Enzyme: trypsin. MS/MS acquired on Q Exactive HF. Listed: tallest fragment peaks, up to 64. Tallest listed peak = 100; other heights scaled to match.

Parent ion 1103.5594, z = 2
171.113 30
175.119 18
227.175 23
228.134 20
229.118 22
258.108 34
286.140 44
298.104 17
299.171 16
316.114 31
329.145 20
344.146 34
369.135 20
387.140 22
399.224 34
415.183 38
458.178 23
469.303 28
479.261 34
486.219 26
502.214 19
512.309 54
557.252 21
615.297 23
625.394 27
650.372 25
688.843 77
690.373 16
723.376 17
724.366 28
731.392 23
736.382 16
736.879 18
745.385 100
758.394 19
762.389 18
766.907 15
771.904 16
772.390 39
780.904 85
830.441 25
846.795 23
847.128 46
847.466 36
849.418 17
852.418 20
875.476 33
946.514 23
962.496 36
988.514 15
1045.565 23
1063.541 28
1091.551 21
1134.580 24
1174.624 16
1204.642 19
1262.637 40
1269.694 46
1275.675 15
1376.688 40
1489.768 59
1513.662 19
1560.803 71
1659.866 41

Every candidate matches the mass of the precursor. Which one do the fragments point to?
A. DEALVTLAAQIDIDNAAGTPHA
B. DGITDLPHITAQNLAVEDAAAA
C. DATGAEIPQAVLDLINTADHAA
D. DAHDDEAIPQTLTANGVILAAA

B fits best. Matched b and y ions by option: 1 for A, 14 for B, 0 for C and 0 for D.

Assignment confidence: 90%
Explained peaks: internal GI at 171.113 | internal NL at 228.134 | internal DL at 229.118 | internal DAA at 258.108 | b3 at 286.140 | internal EDA-H2O at 298.104 | internal NLA at 299.171 | internal EDA at 316.114 | internal DAAA at 329.145 | internal VED at 344.146 | internal AVED at 415.183 | b5 at 502.214 | b6 at 615.297 | b13 2+ at 688.843 | b14-H2O 2+ at 736.382 | b14-NH3 2+ at 736.879 | b14 2+ at 745.385 | b15-H2O 2+ at 771.904 | b15-NH3 2+ at 772.390 | b15 2+ at 780.904 | b9 at 962.496 | b10 at 1063.541 | b11 at 1134.580 | b12 at 1262.637 | b13 at 1376.688 | b14 at 1489.768 | b15 at 1560.803 | b16 at 1659.866